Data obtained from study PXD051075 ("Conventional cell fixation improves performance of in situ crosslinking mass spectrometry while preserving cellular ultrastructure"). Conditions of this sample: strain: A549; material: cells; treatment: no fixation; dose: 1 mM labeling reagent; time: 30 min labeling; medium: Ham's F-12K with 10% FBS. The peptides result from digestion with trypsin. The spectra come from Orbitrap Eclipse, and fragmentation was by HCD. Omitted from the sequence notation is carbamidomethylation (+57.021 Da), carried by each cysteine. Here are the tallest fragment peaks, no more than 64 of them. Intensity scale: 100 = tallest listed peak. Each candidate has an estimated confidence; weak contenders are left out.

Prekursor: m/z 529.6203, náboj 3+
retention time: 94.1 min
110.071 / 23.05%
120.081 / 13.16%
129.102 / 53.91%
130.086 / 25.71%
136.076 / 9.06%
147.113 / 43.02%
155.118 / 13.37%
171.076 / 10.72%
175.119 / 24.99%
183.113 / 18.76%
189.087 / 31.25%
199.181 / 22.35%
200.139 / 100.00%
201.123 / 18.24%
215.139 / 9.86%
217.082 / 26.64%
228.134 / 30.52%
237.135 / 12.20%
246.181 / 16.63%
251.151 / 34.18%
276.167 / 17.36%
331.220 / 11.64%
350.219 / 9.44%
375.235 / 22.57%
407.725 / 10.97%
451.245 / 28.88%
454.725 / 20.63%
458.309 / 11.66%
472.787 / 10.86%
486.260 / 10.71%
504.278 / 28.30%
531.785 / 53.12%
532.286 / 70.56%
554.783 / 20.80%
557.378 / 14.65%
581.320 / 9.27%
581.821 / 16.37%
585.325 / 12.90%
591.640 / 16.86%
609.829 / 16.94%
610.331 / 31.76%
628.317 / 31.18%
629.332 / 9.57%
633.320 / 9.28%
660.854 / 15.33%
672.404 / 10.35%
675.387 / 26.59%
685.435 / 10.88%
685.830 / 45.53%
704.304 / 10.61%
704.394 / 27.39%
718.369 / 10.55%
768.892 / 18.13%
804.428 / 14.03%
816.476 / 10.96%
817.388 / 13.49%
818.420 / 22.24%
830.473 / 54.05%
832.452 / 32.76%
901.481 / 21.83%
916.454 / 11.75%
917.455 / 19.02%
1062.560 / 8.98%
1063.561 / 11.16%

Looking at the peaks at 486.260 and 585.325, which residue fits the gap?
The spacing comes out at 99.065. That corresponds to valine (V), residue mass 99.068.

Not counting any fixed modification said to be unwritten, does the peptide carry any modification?
No, none.

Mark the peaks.
- 147.113: y1 +K
- 246.181: y2 +V
- 675.387: y6
- 804.428: y7 +E
- 901.481: y8 +P
- 451.245: y8++
- 486.260: b4
- 585.325: b5 +V
- 129.102: y1-H2O
- 130.086: y1-NH3
- 201.123: a2

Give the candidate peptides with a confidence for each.
  DLKEVTPEGLQMVK [0.99]

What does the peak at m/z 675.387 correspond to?
m/z 675.387 is assigned as y6, that is, the last 6 residues (GLQMVK), charge 1+.

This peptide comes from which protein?
Bifunctional phosphoribosylaminoimidazole carboxylase/phosphoribosylaminoimidazole succinocarboxamide synthetase (PAICS, P22234, Homo sapiens), residues 233 to 246.